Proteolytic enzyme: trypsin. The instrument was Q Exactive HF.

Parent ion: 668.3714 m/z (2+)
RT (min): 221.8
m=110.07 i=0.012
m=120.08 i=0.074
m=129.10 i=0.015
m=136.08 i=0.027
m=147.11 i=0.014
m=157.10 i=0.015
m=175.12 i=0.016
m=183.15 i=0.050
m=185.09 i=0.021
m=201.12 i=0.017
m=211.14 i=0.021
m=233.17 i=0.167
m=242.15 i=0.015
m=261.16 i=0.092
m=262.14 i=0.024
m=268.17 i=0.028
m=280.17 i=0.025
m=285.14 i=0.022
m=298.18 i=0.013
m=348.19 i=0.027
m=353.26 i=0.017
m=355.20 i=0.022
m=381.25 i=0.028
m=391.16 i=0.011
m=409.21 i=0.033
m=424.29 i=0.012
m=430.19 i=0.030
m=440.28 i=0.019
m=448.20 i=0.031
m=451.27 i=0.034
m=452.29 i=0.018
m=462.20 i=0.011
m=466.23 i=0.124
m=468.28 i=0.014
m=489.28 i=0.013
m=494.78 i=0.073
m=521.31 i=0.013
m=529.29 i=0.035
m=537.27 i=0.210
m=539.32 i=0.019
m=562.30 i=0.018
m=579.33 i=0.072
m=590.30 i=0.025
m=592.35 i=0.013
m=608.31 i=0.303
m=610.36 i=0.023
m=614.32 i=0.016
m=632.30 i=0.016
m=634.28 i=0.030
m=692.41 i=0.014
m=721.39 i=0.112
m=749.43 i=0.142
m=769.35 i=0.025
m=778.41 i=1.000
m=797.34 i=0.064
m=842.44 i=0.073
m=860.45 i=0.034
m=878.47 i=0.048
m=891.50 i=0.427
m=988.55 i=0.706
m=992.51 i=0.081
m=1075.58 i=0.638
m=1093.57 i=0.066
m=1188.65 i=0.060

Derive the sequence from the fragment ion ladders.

Precursor (2+) at m/z 668.3714: neutral mass 1334.728 Da.

y series, read from the C-terminus, starting from water plus a proton (19.018):
y1 147.11: +128.09 = K
y2 262.14: +115.03 = D
y3 409.21: +147.07 = F
y4 466.23: +57.02 = G
y5 537.27: +71.04 = A
y6 608.31: +71.04 = A
y7 721.39: +113.08 = L/I
y8 778.41: +57.02 = G
y9 891.50: +113.09 = L/I
y10 988.55: +97.05 = P
y11 1075.58: +87.03 = S
The gap from the last y ion to the whole peptide (MH+) is 260.16, which corresponds to a gap that fits F + L/I (order open)

b series, read from the N-terminus, starting from a proton (1.007):
b2 261.16: +260.15 = a gap that fits F + L/I (order open)
b3 348.19: +87.03 = S

These steps get as far as <260.15>SPLGLAAGFDK, leaving the gaps open. Each L may be isoleucine.

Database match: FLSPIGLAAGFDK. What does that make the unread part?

FL weighs 260.152, for the gap of 260.15.
Whole peptide: calculated 1334.723 Da, measured 1334.728.

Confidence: 99%
Fragment ions:
| m/z | ion |
|---|---|
| 120.08 | immonium F |
| 129.10 | y1-18 |
| 147.11 | y1 |
| 157.10 | internal SP-28 |
| 183.15 | internal PI-28 |
| 185.09 | internal SP |
| 201.12 | internal LS |
| 211.14 | internal PI |
| 233.17 | a2 |
| 242.15 | internal GLA |
| 261.16 | b2 |
| 262.14 | y2 |
| 268.17 | internal PIG |
| 280.17 | internal LSP-18 |
| 298.18 | internal LSP |
| 348.19 | b3 |
| 355.20 | internal SPIG |
| 381.25 | internal PIGL |
| 391.16 | internal AGFD |
| 409.21 | y3 |
| 466.23 | y4 |
| 494.78 | y10^2+ |
| 529.29 | y11-18^2+ |
| 537.27 | y5 |
| 590.30 | y6-18 |
| 608.31 | y6 |
| 721.39 | y7 |
| 778.41 | y8 |
| 891.50 | y9 |
| 988.55 | y10 |
| 1075.58 | y11 |
Apparently also in the isolation window: HFYWYLTNEGIQYLR (3+, m/z 668.33): y1 175.12, b2 285.14, b3 448.20, y3 451.27, y4 579.33, b4 634.28, y5 692.41, y6 749.43, b5 797.34, y7 878.47, y9 1093.57